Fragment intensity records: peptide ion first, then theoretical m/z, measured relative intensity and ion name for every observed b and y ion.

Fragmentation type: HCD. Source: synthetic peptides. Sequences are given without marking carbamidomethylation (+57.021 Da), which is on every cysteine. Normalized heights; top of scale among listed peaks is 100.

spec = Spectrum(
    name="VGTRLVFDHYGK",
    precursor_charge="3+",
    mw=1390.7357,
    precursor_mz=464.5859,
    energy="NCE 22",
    x=np.array([147.113, 157.097, 204.134, 252.632, 264.169, 310.145, 313.703, 367.198, 383.680, 414.246, 504.257, 513.280, 527.330, 567.806, 594.812, 618.330, 619.283, 623.322, 626.398, 646.841, 766.352, 773.467, 888.494]),
    h=np.array([4, 4, 3, 7, 2, 3, 4, 6, 10, 2, 8, 7, 7, 2, 4, 16, 8, 6, 9, 100, 15, 2, 6]),
    ion=["y1", "b2", "y2", "y4^2", "b5^2", "y5^2", "b6^2", "y3", "y6^2", "b4", "y4", "b9^2", "b5", "y9^2", "b10^2", "y10^2", "y5", "b11^2", "b6", "y11^2", "y6", "b7", "b8"]
)

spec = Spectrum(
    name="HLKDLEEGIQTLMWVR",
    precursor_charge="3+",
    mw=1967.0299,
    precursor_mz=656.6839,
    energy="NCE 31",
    x=np.array([175.119, 251.150, 274.187, 304.182, 368.703, 460.267, 461.735, 467.252, 494.272, 518.277, 582.306, 591.307, 607.356, 704.391, 736.399, 805.439, 865.441, 922.463, 933.497, 1035.547, 1046.582, 1103.603]),
    h=np.array([19, 19, 11, 3, 5, 37, 22, 10, 3, 9, 13, 63, 6, 53, 13, 100, 15, 38, 97, 26, 4, 12]),
    ion=["y1", "b2", "y2", "b5^2", "b6^2", "y3", "b8^2", "y7^2", "b4", "b9^2", "b10^2", "y4", "b5", "y5", "b6", "y6", "b7", "b8", "y7", "b9", "y8", "y9"]
)

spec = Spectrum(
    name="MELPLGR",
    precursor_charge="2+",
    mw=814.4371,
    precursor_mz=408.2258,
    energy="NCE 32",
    x=np.array([175.119, 221.642, 232.140, 261.090, 278.184, 345.224, 374.174, 442.277, 555.361, 684.404]),
    h=np.array([13, 19, 5, 62, 1, 6, 3, 100, 48, 25]),
    ion=["y1", "y4^2", "y2", "b2", "y5^2", "y3", "b3", "y4", "y5", "y6"]
)

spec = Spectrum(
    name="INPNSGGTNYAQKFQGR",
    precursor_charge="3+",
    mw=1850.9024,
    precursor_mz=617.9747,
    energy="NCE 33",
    x=np.array([175.119, 228.134, 232.140, 318.185, 360.199, 417.733, 499.264, 507.267, 556.286, 606.810, 635.362, 663.831, 707.347, 746.863, 763.421, 764.369, 812.895, 834.458, 869.916, 997.521, 1111.564, 1212.612, 1269.633, 1326.655, 1413.687, 1527.730]),
    h=np.array([18, 48, 26, 4, 29, 6, 12, 73, 11, 16, 48, 40, 100, 7, 49, 69, 78, 53, 3, 24, 20, 5, 10, 15, 13, 4]),
    ion=["y1", "b2", "y2", "y5^2", "y3", "y7^2", "y8^2", "y4", "y9^2", "y10^2", "y5", "y12^2", "y13^2", "b14^2", "y6", "y14^2", "y15^2", "y7", "y16^2", "y8", "y9", "y10", "y11", "y12", "y13", "y14"]
)

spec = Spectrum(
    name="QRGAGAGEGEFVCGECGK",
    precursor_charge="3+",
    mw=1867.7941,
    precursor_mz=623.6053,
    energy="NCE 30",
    x=np.array([147.113, 204.134, 285.167, 299.656, 342.188, 355.633, 364.165, 392.688, 405.168, 413.226, 457.210, 470.247, 478.702, 493.208, 530.744, 541.284, 550.229, 580.278, 598.306, 710.260, 727.348, 784.370, 809.328, 913.412, 956.396, 1060.481, 1085.439, 1142.460, 1159.549]),
    h=np.array([2, 8, 2, 1, 1, 10, 25, 8, 5, 3, 16, 4, 4, 6, 8, 13, 43, 2, 14, 100, 27, 22, 43, 56, 28, 18, 3, 6, 5]),
    ion=["y1", "y2", "b2", "b7^2", "b3", "y6^2", "y3", "b9^2", "y7^2", "b4", "b10^2", "b5", "y8^2", "y4", "b11^2", "b6", "y5", "b12^2", "b7", "y6", "b8", "b9", "y7", "b10", "y8", "b11", "y9", "y10", "b12"]
)

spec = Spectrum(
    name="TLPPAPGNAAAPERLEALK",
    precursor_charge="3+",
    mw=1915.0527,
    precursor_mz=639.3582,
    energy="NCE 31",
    x=np.array([147.113, 215.139, 260.197, 312.192, 331.234, 365.235, 478.282, 513.801, 549.319, 584.838, 641.859, 670.370, 718.896, 729.462, 754.415, 802.941, 851.468, 955.557, 1026.594, 1097.631, 1168.668, 1436.786]),
    h=np.array([19, 18, 4, 1, 5, 2, 9, 3, 2, 1, 2, 5, 88, 2, 25, 70, 100, 13, 5, 3, 1, 4]),
    ion=["y1", "b2", "y2", "b3", "y3", "y6^2", "y8^2", "y9^2", "y10^2", "y11^2", "y12^2", "y13^2", "y14^2", "y6", "y15^2", "y16^2", "y17^2", "y8", "y9", "y10", "y11", "y14"]
)